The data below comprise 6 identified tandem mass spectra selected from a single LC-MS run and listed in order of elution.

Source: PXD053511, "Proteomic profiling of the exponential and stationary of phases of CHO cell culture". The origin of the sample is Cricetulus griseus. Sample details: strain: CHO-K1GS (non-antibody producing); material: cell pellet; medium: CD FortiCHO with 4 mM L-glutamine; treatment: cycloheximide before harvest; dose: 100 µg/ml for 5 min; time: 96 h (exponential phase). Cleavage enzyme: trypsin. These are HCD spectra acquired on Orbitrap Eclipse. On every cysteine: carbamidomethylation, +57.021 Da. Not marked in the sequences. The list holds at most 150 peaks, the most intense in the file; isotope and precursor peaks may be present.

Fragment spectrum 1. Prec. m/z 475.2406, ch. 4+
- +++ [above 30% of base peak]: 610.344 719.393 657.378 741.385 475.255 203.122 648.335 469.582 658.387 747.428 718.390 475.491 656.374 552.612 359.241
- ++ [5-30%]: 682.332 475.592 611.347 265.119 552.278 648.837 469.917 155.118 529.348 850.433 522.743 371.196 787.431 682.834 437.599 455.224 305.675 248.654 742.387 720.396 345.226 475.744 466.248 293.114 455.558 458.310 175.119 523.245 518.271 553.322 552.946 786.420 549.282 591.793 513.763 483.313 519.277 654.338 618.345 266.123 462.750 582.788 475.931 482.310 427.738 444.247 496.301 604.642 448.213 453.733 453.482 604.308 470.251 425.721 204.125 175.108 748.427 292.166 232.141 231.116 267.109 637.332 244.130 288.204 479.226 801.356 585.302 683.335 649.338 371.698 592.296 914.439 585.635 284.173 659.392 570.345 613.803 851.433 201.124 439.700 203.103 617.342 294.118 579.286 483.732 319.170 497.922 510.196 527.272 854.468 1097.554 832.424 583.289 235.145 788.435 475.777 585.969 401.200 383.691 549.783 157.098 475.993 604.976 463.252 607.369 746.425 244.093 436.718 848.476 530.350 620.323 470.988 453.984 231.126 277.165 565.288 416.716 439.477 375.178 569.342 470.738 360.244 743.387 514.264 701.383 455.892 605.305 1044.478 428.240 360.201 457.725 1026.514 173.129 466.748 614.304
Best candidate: SGVYKHEAGDIMGGHAIR
Confidence in the match: high
Molecular formula: C81H128N26O25S; Bonds covered: 16 of 17
Fragment ions: 175.119 y1, 244.093 int. AGD, 244.130 b3, 248.654 y4^2+, 277.165 y5^2+, 288.204 y2, 305.675 y6^2+, 359.241 y3, 360.244 y3 13C, 371.196 y7^2+, 371.698 y7^2+ 13C, 401.200 b7^2+, 427.738 y8^2+, 428.240 y8^2+ 13C, 436.718 b8^2+, 453.482 y17^4+, 453.733 y17^4+ 13C, 453.984 y17^4+ 13C2, 455.224 y13^3+, 455.558 y13^3+ 13C, 455.892 y13^3+ 13C2, 470.738 prec-H2O^4+, 470.988 prec-NH3^4+, 496.301 y4, 497.922 y14^3+, 513.763 y10^2+, 514.264 y10^2+ 13C, 522.743 b10^2+, 523.245 b10^2+ 13C, 549.282 y11^2+, 549.783 y11^2+ 13C, 552.278 y15^3+, 552.612 y15^3+ 13C, 552.946 y15^3+ 13C2, 553.322 y5, 579.286 b11^2+, 585.302 y16^3+, 585.635 y16^3+ 13C, 585.969 y16^3+ 13C2, 604.308 y17^3+, 604.642 y17^3+ 13C, 604.976 y17^3+ 13C2, 605.305 y17^3+ 13C3, 610.344 y6, 611.347 y6 13C, 613.803 y12^2+, 614.304 y12^2+ 13C, 654.338 b6-H2O, 682.332 y13^2+, 682.834 y13^2+ 13C, 683.335 y13^2+ 13C2, 741.385 y7, 742.387 y7 13C, 743.387 y7 13C2, 854.468 y8, 1026.514 y10, 1044.478 b10, 1097.554 y11

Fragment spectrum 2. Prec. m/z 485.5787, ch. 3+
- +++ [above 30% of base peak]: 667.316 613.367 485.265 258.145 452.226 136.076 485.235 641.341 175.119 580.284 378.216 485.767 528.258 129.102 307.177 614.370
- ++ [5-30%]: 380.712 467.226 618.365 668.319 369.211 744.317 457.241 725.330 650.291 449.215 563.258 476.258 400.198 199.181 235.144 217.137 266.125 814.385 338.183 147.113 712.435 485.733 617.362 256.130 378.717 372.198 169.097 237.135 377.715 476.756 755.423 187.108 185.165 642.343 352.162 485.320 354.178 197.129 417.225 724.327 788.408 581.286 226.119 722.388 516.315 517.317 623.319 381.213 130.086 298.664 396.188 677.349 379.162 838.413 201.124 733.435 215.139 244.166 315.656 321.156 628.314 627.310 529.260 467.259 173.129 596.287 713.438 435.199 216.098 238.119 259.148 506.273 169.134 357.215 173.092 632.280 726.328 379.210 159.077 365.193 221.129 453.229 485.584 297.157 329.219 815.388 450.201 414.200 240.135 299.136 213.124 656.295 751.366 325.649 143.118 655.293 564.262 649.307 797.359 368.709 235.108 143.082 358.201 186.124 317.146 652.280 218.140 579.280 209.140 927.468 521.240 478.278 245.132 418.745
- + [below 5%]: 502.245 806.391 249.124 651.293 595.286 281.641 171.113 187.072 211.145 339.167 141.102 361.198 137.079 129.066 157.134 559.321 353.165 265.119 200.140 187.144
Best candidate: YVHQLFSQNYR
Confidence in the match: high
Molecular formula: C67H95N19O18; Bonds covered: 8 of 10
Fragment ions: 136.076 immonium Y, 137.079 immonium Y 13C, 175.119 y1, 235.144 a2, 245.132 b2-H2O, 321.156 y2-NH3, 325.649 y5-NH3^2+, 338.183 y2, 365.193 int. VHQ, 379.210 int. HQL, 400.198 b3, 435.199 y3-NH3, 452.226 y3, 453.229 y3 13C, 478.278 int. VHQL, 528.258 b4, 529.260 b4 13C, 563.258 y4-NH3, 564.262 y4-NH3 13C, 580.284 y4, 581.286 y4 13C, 641.341 b5, 642.343 b5 13C, 649.307 y5-H2O, 650.291 y5-NH3, 651.293 y5-NH3 13C, 667.316 y5, 668.319 y5 13C, 788.408 b6, 797.359 y6-NH3, 814.385 y6, 815.388 y6 13C, 927.468 y7
Further peaks fit a co-eluting peptide: SGLVPQQIK/2 at m/z 485.29, with 147.113 y1, 258.145 b3, 357.215 b4, 516.315 y4, 613.367 y5, 712.435 y6

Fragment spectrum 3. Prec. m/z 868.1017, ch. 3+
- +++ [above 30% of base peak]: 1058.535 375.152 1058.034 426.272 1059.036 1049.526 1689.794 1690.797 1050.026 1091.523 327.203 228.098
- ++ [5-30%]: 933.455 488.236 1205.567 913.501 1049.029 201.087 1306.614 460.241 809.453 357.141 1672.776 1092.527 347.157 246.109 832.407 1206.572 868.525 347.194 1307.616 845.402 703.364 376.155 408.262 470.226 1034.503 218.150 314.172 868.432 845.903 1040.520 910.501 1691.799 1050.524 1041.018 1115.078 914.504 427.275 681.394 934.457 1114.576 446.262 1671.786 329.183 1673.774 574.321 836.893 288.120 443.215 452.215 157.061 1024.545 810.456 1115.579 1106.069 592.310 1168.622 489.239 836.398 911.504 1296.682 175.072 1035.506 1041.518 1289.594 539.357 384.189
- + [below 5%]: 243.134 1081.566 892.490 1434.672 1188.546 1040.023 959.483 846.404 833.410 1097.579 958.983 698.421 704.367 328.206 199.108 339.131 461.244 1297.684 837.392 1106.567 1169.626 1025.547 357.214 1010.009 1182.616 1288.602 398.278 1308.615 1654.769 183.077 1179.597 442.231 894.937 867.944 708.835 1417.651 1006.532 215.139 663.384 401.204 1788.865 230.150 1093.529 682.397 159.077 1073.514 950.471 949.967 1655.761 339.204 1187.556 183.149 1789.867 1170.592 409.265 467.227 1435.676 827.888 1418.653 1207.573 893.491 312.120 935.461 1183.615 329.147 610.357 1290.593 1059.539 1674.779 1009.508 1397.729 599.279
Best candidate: SSAEIPTKVPSAQTNGTTEEQVEAK
Confidence in the match: high
Molecular formula: C108H180N30O44; Bonds covered: 21 of 24
Fragment ions: 157.061 b2-H2O, 159.077 int. SA, 175.072 b2, 183.077 int. AE-H2O, 199.108 int. PT, 201.087 int. AE, 215.139 int. EI-CO, 218.150 y2, 228.098 b3-H2O, 230.150 int. TK, 243.134 int. EI, 246.109 b3, 288.120 int. SAE, 314.172 int. AEI, 327.203 int. PTK, 328.206 int. PTK 13C, 329.183 y3-H2O, 347.157 a4, 347.194 y3, 357.141 b4-H2O, 375.152 b4, 376.155 b4 13C, 384.189 int. PSAQ, 401.204 int. SAEI, 426.272 int. PTKV, 427.275 int. PTKV 13C, 446.262 y4, 460.241 a5, 461.244 a5 13C, 467.227 y8^2+, 470.226 b5-H2O, 488.236 b5, 489.239 b5 13C, 574.321 y5, 599.279 int. PSAQTN, 610.357 int. PTKVPS, 703.364 y6, 704.367 y6 13C, 708.835 y13-H2O^2+, 832.407 y7, 833.410 y7 13C, 836.398 y16-H2O^2+, 836.893 y16-NH3^2+, 837.392 y16-NH3^2+ 13C, 845.402 y16^2+, 845.903 y16^2+ 13C, 846.404 y16^2+ 13C2, 894.937 y17^2+, 913.501 b9, 914.504 b9 13C, 933.455 y8, 934.457 y8 13C, 935.461 y8 13C2, 958.983 y18^2+, 959.483 y18^2+ 13C, 1009.508 y19^2+, 1010.009 y19^2+ 13C, 1034.503 y9, 1035.506 y9 13C, 1049.029 y20-H2O^2+, 1049.526 y20-NH3^2+, 1050.026 y20-NH3^2+ 13C, 1050.524 y20-NH3^2+ 13C2, 1058.034 y20^2+, 1058.535 y20^2+ 13C, 1059.036 y20^2+ 13C2, 1059.539 y20^2+ 13C3, 1073.514 y10-H2O, 1091.523 y10, 1092.527 y10 13C, 1093.529 y10 13C2, 1097.579 b11, 1106.069 y21-NH3^2+, 1106.567 y21-NH3^2+ 13C, 1114.576 y21^2+, 1115.078 y21^2+ 13C, 1115.579 y21^2+ 13C2, 1168.622 b12, 1169.626 b12 13C, 1170.592 y22-NH3^2+, 1187.556 y11-H2O, 1188.546 y11-NH3, 1205.567 y11, 1206.572 y11 13C, 1207.573 y11 13C2, 1288.602 y12-H2O, 1289.594 y12-NH3, 1290.593 y12-NH3 13C, 1296.682 b13, 1297.684 b13 13C, 1306.614 y12, 1307.616 y12 13C, 1308.615 y12 13C2, 1397.729 b14, 1417.651 y13-NH3, 1418.653 y13-NH3 13C, 1434.672 y13, 1435.676 y13 13C, 1671.786 y16-H2O, 1672.776 y16-NH3, 1673.774 y16-NH3 13C, 1674.779 y16-NH3 13C2, 1689.794 y16, 1690.797 y16 13C, 1691.799 y16 13C2, 1788.865 y17, 1789.867 y17 13C

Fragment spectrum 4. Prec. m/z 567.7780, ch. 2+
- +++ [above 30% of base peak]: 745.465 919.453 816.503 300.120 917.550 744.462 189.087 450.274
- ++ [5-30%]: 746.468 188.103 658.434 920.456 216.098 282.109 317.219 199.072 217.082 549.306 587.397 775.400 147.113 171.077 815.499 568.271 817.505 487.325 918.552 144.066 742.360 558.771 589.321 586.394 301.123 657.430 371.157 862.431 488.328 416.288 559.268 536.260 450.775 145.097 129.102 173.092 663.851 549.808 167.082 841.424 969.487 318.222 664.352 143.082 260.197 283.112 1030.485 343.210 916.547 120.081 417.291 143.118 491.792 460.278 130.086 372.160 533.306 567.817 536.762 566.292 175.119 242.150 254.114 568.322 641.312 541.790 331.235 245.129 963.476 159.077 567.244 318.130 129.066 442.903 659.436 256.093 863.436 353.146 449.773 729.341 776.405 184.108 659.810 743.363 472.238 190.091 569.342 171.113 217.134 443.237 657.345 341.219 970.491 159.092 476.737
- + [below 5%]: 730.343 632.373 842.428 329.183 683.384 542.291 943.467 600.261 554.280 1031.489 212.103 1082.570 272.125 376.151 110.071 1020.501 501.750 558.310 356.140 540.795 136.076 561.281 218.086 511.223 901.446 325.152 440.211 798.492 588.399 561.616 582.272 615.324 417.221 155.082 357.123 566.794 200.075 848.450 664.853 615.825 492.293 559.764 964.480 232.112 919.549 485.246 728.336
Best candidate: NTGSWEEALK
Confidence in the match: high
Molecular formula: C49H75N13O18; Bonds covered: 9 of 9
Fragment ions: 129.102 y1-H2O, 130.086 y1-NH3, 147.113 y1, 159.092 immonium W, 188.103 a2, 199.072 b2-NH3, 200.075 b2-NH3 13C, 216.098 b2, 256.093 b3-NH3, 260.197 y2, 331.235 y3, 460.278 y4, 501.750 y9-H2O^2+, 558.771 prec-H2O^2+, 559.268 prec-H2O^2+ 13C, 589.321 y5, 775.400 y6, 776.405 y6 13C, 862.431 y7, 863.436 y7 13C, 901.446 y8-H2O, 919.453 y8, 920.456 y8 13C, 1020.501 y9
Further peaks fit a co-eluting peptide: DTTASAVAVGLK/2 at m/z 566.82, with 217.082 b2, 317.219 y3, 318.130 b3, 416.288 y4, 487.325 y5, 586.394 y6, 657.430 y7, 744.462 y8, 815.499 y9, 916.547 y10

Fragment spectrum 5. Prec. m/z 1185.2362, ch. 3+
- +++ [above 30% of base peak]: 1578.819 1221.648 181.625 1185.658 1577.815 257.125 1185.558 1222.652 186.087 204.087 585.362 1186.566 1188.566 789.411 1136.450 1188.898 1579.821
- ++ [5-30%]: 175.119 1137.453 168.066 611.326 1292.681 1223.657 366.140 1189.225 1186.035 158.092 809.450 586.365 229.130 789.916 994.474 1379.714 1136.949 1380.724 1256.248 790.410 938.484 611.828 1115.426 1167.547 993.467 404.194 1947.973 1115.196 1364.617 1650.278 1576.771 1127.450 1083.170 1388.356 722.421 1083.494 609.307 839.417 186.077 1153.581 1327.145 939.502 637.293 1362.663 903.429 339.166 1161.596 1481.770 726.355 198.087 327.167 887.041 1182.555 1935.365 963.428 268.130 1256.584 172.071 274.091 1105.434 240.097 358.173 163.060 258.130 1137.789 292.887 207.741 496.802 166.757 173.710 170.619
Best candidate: NAAFGQSGVANSDSNSVGNAQPTSAPSVESHPVLEK
Confidence in the match: fairly high
Molecular formula: C148H233N45O57; Bonds covered: 13 of 35
Fragment ions: 158.092 a2, 172.071 int. GN, 186.087 b2, 229.130 a3, 240.097 b3-NH3, 257.125 b3, 258.130 b3 13C, 327.167 int. QPT, 358.173 int. NSVG, 404.194 b4, 585.362 y5, 586.365 y5 13C, 611.326 y11^2+, 611.828 y11^2+ 13C, 637.293 int. PSVESH, 722.421 y6, 789.411 y15^2+, 789.916 y15^2+ 13C, 809.450 y7, 903.429 b10, 938.484 y8, 1221.648 y11, 1222.652 y11 13C, 1223.657 y11 13C2, 1292.681 y12, 1379.714 y13, 1380.724 y13 13C, 1577.815 y15, 1578.819 y15 13C, 1579.821 y15 13C2, 1947.973 y19

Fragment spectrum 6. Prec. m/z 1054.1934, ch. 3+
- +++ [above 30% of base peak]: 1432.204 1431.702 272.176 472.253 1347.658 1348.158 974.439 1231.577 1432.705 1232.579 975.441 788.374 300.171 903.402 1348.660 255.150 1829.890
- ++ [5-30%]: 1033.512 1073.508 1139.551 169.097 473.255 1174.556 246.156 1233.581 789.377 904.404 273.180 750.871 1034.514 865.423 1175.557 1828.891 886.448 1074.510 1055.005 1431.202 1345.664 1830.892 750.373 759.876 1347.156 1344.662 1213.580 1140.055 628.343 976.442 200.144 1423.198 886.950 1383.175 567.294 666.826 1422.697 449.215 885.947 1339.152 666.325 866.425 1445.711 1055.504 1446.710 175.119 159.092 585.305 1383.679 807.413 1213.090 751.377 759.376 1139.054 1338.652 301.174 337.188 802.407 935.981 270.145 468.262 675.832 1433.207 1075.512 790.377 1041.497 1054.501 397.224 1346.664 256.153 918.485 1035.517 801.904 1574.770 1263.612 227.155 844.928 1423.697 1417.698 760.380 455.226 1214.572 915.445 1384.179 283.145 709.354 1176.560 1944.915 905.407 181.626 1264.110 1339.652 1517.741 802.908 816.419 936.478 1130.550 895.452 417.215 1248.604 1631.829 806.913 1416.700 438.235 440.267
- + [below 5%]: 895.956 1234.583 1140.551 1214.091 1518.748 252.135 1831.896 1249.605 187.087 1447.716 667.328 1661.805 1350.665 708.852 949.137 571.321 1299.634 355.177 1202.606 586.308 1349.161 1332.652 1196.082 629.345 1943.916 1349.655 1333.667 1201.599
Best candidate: WLPAPATFPVHDPASGATLGTVADCGVPEAR
Confidence in the match: high
Molecular formula: C141H214N38O43S; Bonds covered: 19 of 30
Fragment ions: 159.092 immonium W, 169.097 int. PA, 175.119 y1, 246.156 y2, 252.135 int. PAT-H2O, 270.145 int. PAT, 272.176 a2, 273.180 a2 13C, 300.171 b2, 301.174 b2 13C, 337.188 int. PAPA, 397.224 b3, 417.215 int. PATF, 438.235 int. PAPAT, 440.267 a4, 449.215 int. PVHD, 455.226 y4-NH3, 468.262 b4, 472.253 y4, 473.255 y4 13C, 571.321 y5, 585.305 int. PAPATF, 586.308 int. PAPATF 13C, 628.343 y6, 629.345 y6 13C, 788.374 y7, 789.377 y7 13C, 790.377 y7 13C2, 903.402 y8, 904.404 y8 13C, 905.407 y8 13C2, 974.439 y9, 975.441 y9 13C, 976.442 y9 13C2, 1073.508 y10, 1074.510 y10 13C, 1075.512 y10 13C2, 1139.054 y23^2+, 1139.551 y23^2+ 13C, 1140.055 y23^2+ 13C2, 1140.551 y23^2+ 13C3, 1174.556 y11, 1175.557 y11 13C, 1176.560 y11 13C2, 1231.577 y12, 1232.579 y12 13C, 1233.581 y12 13C2, 1234.583 y12 13C3, 1338.652 y27-NH3^2+, 1339.152 y27-NH3^2+ 13C, 1339.652 y27-NH3^2+ 13C2, 1344.662 y13, 1345.664 y13 13C, 1346.664 y13 13C2, 1347.156 y27^2+, 1422.697 y29-NH3^2+, 1423.198 y29-NH3^2+ 13C, 1423.697 y29-NH3^2+ 13C2, 1431.202 y29^2+, 1445.711 y14, 1446.710 y14 13C, 1447.716 y14 13C2, 1828.891 y19, 1829.890 y19 13C, 1830.892 y19 13C2, 1831.896 y19 13C3, 1943.916 y20, 1944.915 y20 13C